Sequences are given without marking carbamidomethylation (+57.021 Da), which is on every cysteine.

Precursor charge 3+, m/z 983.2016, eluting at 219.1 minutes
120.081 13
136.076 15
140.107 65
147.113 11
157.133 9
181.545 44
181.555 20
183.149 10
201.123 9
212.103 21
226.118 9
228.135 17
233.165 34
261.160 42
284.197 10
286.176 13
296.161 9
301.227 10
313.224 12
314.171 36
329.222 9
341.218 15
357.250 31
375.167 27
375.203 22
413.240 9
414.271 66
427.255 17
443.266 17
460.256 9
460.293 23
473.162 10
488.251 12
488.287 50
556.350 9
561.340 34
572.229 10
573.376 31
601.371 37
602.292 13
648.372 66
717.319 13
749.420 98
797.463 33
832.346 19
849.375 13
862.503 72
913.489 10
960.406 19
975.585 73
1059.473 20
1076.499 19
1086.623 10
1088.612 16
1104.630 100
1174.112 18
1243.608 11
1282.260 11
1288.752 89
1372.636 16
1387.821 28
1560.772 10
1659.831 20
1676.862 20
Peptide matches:
* LFIGGLPNYLNDDQVK[Propionyl]ELLTSFGPLK [very likely]
Formula: C138H215N31O40
Share of listed intensity explained: 74%
Backbone bonds with an ion: 15 of 25
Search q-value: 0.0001
Protein match: Splicing factor U2AF 65 kDa subunit (U2AF2, P26368)
Residues: 261-286
Taxon: Homo sapiens
Residues the ladder does not order: L1-F2, I3-G5, P7-L10, N11-Q14, P24-L25
What each peak is:
120.081 13 imm F
136.076 15 imm Y
140.107 65 ?
147.113 11 y1
157.133 9 ?
181.545 44 ?
181.555 20 ?
183.149 10 ?
201.123 9 ?
212.103 21 int. PN
226.118 9 ?
228.135 17 int. LN
233.165 34 a2
261.160 42 b2
284.197 10 int. VK[Propionyl]
286.176 13 int. K[Propionyl]E-CO
296.161 9 int. K[Propionyl]E-H2O
301.227 10 ?
313.224 12 ?
314.171 36 int. K[Propionyl]E
329.222 9 ?
341.218 15 int. IGGL
357.250 31 y3
375.167 27 int. PNY
375.203 22 int. FIGG
413.240 9 int. VK[Propionyl]E
414.271 66 y4
427.255 17 int. K[Propionyl]EL
443.266 17 ?
460.256 9 ?
460.293 23 a5
473.162 10 int. NDDQ
488.251 12 int. LPNY
488.287 50 b5
556.350 9 ?
561.340 34 y5
572.229 10 ?
573.376 31 a6
601.371 37 b6
602.292 13 int. PNYLN
648.372 66 y6
717.319 13 int. PNYLND
749.420 98 y7
797.463 33 ?
832.346 19 ?
849.375 13 ?
862.503 72 y8
913.489 10 ?
960.406 19 ?
975.585 73 y9
1059.473 20 ?
1076.499 19 ?
1086.623 10 y10-H2O
1088.612 16 b10
1104.630 100 y10
1174.112 18 y20^2
1243.608 11 ?
1282.260 11 ?
1288.752 89 y11
1372.636 16 ?
1387.821 28 y12
1560.772 10 b14
1659.831 20 b15
1676.862 20 ?

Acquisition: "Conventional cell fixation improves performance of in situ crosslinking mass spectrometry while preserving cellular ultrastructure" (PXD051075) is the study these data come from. The study covers Escherichia coli and Homo sapiens. Experimental condition: strain: A549; material: cells; treatment: 4% formaldehyde fixation; dose: 1 mM labeling reagent; time: 30 min labeling; medium: Ham's F-12K with 10% FBS. Cleaved with trypsin. The mass spectrometer used was Orbitrap Eclipse, with HCD as the fragmentation method.